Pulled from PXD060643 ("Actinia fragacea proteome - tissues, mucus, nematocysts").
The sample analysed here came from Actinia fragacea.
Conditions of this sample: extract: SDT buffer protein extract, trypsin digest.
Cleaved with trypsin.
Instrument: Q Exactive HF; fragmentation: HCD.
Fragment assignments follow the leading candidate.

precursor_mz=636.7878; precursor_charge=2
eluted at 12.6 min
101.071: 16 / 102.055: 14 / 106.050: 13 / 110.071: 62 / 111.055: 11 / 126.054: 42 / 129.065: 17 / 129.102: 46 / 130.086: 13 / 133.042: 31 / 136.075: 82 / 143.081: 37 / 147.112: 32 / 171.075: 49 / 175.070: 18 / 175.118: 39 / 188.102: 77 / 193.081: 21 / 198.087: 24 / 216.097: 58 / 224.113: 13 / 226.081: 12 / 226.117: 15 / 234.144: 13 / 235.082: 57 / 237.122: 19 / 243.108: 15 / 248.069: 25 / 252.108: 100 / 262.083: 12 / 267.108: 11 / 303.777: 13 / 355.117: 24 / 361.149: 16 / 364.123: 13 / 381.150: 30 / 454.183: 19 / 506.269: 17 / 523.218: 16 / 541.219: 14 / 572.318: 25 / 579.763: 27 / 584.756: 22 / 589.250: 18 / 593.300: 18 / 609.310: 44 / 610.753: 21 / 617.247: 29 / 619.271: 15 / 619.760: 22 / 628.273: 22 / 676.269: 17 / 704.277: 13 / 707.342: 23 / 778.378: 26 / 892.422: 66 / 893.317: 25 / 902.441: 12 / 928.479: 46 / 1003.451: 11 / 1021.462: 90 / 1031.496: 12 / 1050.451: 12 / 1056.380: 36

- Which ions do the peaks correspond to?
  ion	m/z
y1+	175.118
y4+	506.269
y5+	593.300
y6+	707.342
y7+	778.378
y8+	892.422
y9+	1021.462
y10++	579.763
b2+	252.108
b3+	381.150
y9-H2O+	1003.451
b2-NH3+	235.082
b3-NH3+	364.123
b10-NH3++	541.219
a2+	224.113
prec-NH3++	628.273
imm(E)	102.055
imm(H)	110.071

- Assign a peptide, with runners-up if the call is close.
  NHENANSPFSR
Assignment confidence: 99%
Not ruled out: -

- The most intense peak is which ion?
  The ion b2+ accounts for m/z 252.108: the first 2 residues (NH), charge 1+.

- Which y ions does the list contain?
  y1, y4, y5, y6, y7, y8, y9 and y10.

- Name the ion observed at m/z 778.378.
  The identity of the m/z 778.378 peak is y7+: the last 7 residues (ANSPFSR), charge 1+.